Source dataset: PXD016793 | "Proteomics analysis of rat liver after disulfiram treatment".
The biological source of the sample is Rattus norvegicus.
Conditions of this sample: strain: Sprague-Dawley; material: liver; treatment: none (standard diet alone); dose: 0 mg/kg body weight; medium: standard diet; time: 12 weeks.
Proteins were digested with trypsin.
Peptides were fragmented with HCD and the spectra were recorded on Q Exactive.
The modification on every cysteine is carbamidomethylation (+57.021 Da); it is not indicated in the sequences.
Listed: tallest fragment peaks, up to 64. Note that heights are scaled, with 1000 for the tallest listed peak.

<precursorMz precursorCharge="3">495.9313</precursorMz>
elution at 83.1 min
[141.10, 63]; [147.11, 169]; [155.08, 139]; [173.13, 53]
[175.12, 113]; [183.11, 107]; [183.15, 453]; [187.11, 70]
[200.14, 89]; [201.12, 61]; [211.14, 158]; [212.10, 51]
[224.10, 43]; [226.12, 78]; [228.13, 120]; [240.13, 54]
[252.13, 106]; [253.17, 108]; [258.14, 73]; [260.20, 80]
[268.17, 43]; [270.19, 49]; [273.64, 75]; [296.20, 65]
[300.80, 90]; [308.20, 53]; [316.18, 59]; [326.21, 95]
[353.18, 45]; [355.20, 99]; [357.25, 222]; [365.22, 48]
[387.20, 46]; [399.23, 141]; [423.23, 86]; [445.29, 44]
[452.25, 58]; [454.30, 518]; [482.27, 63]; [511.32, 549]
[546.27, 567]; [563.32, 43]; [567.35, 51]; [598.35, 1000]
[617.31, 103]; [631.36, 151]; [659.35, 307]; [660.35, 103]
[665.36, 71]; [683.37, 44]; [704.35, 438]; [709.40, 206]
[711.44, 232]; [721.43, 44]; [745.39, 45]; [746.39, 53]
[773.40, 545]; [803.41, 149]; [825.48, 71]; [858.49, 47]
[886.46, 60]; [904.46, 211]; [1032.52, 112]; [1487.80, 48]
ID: PLGSVQTVSGHTFR (99%)
Calculated mass: 1484.7736 Da; Explained intensity: 24%; Backbone bonds with an ion: 10 of 13; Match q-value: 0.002; Source protein: O-phosphoseryl-tRNA(Sec) selenium transferase (Sepsecs, A6IJH3); Position in protein: 407-420; Taxon: Rattus norvegicus; Precursor neutral mass: 1484.772 Da; Cleavage: one end was not made by the enzyme
Peak assignments:
175.12: y1
423.23: y3
617.31: y5
704.35: y6
803.41: y7
904.46: y8
1032.52: y9
211.14: b2
268.17: b3
355.20: b4
683.37: b7
886.46: y8-H2O
665.36: b7-H2O
183.15: a2
240.13: LGS-H2O internal
258.14: LGS internal